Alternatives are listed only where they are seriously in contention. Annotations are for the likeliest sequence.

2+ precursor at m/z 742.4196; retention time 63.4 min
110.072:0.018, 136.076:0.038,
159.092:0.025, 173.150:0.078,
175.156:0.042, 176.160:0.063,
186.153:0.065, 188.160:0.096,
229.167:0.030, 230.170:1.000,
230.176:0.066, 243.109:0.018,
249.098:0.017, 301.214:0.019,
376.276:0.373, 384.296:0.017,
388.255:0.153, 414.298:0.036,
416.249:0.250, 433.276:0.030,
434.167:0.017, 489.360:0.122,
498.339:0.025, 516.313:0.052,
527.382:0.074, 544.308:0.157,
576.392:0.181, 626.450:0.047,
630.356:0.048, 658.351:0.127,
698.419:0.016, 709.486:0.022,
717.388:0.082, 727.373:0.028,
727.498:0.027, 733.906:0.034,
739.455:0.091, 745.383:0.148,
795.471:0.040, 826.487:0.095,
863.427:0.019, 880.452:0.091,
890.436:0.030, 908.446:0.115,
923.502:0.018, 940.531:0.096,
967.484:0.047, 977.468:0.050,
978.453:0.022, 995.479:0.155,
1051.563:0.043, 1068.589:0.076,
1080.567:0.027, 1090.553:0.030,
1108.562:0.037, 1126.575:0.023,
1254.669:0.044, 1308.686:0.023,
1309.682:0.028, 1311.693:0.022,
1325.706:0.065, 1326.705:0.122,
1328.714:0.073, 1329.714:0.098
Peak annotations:
  136.076 immonium Y
  159.092 immonium W
  230.170 tag ion
  243.109 internal QN
  376.276 y1+
  388.255 a1+
  416.249 b1+
  489.360 y2+
  516.313 a2+
  544.308 b2+
  576.392 y3+
  630.356 a3+
  658.351 b3+
  717.388 a4+
  727.373 b4-H2O+
  733.906 precursor-NH3++
  739.455 y4+
  745.383 b4+
  826.487 y5+
  880.452 a5+
  890.436 b5-H2O+
  908.446 b5+
  923.502 y6-NH3+
  940.531 y6+
  967.484 a6+
  977.468 b6-H2O+
  978.453 b6-NH3+
  995.479 b6+
  1051.563 y7-NH3+
  1068.589 y7+
  1080.567 a7+
  1090.553 b7-H2O+
  1108.562 b7+
Candidate sequences: {"[TMT6plex]-WQNSYSIK[TMT6plex]": "confident"}
Elemental formula: C63[13C]8H108N14[15N]2O18; Calculated monoisotopic mass: 1482.8237 Da; Error: +0.7 ppm; Backbone bonds with an ion: 7 of 7; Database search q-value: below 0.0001; Neutral mass: 1482.825 Da

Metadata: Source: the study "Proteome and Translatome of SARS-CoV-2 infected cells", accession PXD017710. Origin (species): Homo sapiens. Experimental condition: run type: fraction series; material: cells; fraction: 7. The enzyme used for digestion was trypsin. Fragmentation was carried out by HCD, with Q Exactive HF as the instrument.